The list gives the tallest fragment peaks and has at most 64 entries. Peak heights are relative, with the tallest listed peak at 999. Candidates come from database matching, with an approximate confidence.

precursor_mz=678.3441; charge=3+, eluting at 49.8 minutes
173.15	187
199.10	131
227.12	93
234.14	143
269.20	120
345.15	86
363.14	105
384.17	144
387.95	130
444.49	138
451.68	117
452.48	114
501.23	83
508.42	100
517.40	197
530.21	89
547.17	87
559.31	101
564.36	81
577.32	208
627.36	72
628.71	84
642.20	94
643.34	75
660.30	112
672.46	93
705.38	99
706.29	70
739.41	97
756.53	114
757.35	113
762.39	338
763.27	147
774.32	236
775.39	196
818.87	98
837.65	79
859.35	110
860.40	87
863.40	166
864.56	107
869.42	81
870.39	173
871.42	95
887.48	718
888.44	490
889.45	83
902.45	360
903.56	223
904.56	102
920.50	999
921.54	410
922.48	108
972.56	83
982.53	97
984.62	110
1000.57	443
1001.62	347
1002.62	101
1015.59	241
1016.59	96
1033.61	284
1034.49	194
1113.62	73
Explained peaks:
m/z 234.14: y2
m/z 269.20: b3
m/z 363.14: y3
m/z 384.17: b4
m/z 517.40: y10 2+
m/z 530.21: b5-NH3
m/z 547.17: b5
m/z 559.31: y5-H2O
m/z 577.32: y5
m/z 627.36: b13-H2O 2+
m/z 660.30: b6
m/z 672.46: precursor-H2O 3+
m/z 705.38: y6
m/z 762.39: y7
m/z 763.27: y7 isotope
m/z 774.32: b8
m/z 863.40: y8
m/z 864.56: y8 isotope
m/z 869.42: b9-H2O
m/z 870.39: b9-NH3
m/z 871.42: b9-NH3 isotope
m/z 887.48: b9
m/z 888.44: b9 isotope
m/z 902.45: y9-H2O
m/z 903.56: y9-H2O isotope
m/z 920.50: y9
m/z 921.54: y9 isotope
m/z 982.53: b10-H2O
m/z 1000.57: b10
m/z 1001.62: b10 isotope
m/z 1033.61: y10
m/z 1034.49: y10 isotope
m/z 1113.62: b11
Likeliest peptide: PGNDYIGGLLLGTGQDVESK [99%]
PTMs: none | Precursor error: -0.4 ppm | Explained intensity: 69% | Bond coverage: 14 of 19 | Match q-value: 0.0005 | Neutral mass: 2032.010 Da

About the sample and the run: The sample: organism: Ruminiclostridium cellulolyticum + Desulfovibrio vulgaris + Methanospirillum hungatei + Methanosaeta concilii; strain: H10 + Hildenborough + JF-1 + GP6; material: cells (quad-culture cell pellet); medium: modified VM medium with 10 g/L cellulose. The digestion used trypsin. For these measurements the instrument was LTQ Orbitrap Elite and fragmentation was done by HCD. Fragment masses are of low resolution, good to about 0.5 m/z.